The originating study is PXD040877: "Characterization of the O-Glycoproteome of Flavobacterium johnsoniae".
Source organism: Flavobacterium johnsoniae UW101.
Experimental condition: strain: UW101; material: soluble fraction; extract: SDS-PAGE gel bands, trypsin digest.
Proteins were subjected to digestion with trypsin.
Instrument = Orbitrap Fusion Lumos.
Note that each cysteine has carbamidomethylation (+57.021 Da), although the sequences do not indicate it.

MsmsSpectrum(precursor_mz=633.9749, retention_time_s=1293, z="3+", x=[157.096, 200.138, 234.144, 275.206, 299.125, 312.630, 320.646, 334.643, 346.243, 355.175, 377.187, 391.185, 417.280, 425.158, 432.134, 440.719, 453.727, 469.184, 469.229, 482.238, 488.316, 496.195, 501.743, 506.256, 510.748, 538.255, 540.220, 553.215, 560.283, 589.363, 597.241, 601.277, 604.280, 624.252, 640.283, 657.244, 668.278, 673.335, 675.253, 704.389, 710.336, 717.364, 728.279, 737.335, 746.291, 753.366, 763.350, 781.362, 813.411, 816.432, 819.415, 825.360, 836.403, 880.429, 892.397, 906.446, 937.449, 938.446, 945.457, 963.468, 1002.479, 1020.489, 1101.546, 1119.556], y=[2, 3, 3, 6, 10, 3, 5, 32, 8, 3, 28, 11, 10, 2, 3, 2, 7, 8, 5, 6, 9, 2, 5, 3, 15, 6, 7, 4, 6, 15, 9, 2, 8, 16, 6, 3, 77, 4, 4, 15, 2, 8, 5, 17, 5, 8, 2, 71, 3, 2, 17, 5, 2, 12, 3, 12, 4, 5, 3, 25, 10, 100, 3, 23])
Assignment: (+26)-TM(ox)GHAGAIVGGSDDTAAAKK, probability 85%
Calculated monoisotopic mass: 1898.9156 Da | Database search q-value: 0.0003 | Protein's organism: Flavobacterium johnsoniae | Observed mass: 1898.903 Da | Stretches of unproven order: T1-M2, G3-H4
Assignments: 157.096 int VG, 200.138 int AK, 275.206 y2, 299.125 b6++, 334.643 b7++, 346.243 y3, 391.185 b8++, 417.280 y4, 440.719 b9++, 453.727 y9++, 469.184 b4, 469.229 b10++, 482.238 y10++, 488.316 y5, 501.743 y11-H2O++, 510.748 y11++, 540.220 b5, 560.283 y12++, 589.363 y6, 597.241 b6, 604.280 b7-CH4SO, 640.283 a7, 668.278 b7, 704.389 y7, 717.364 b8-CH4SO, 753.366 a8, 763.350 b8-H2O, 781.362 b8, 813.411 y18++, 816.432 b9-CH4SO, 819.415 y8, 880.429 b9, 906.446 y9, 937.449 b10, 945.457 y10-H2O, 963.468 y10, 1002.479 y11-H2O, 1020.489 y11, 1101.546 y12-H2O, 1119.556 y12